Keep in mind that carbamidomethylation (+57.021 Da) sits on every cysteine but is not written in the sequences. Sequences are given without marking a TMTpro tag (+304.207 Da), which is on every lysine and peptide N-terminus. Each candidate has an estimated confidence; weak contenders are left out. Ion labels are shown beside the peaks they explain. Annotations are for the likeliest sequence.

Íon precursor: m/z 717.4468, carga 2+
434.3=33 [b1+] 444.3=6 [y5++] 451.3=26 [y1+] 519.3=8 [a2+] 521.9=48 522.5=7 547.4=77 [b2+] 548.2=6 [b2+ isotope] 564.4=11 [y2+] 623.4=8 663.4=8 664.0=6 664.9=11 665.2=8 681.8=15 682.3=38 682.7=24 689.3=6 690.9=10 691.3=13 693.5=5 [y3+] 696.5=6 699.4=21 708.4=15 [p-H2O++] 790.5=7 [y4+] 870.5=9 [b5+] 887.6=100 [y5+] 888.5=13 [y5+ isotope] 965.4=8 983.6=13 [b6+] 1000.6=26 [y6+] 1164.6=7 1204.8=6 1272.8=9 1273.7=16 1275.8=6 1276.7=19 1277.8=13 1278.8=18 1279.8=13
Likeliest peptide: ELPPEIK
P(correct): 99%
Other contenders: none close
Modified residues: only the fixed ones | Chemical formula: C54[13C]14H114N10[15N]4O18 | Explained intensity: 51% | Bonds covered: 6 of 6 | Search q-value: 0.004 | From protein: Lysine--tRNA ligase (lysS, A0A291QD73) | Order not shown by the fragments: none

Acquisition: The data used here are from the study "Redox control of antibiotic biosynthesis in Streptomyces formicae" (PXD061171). Sample from Streptomyces formicae. Sample details: material: whole-cell biomass; medium: SFM agar; time: 5 days growth. Proteins were subjected to digestion with trypsin. Mass spectrometer: Orbitrap Eclipse. Fragmentation method: CID. Fragment masses are of low resolution, good to about 0.5 m/z.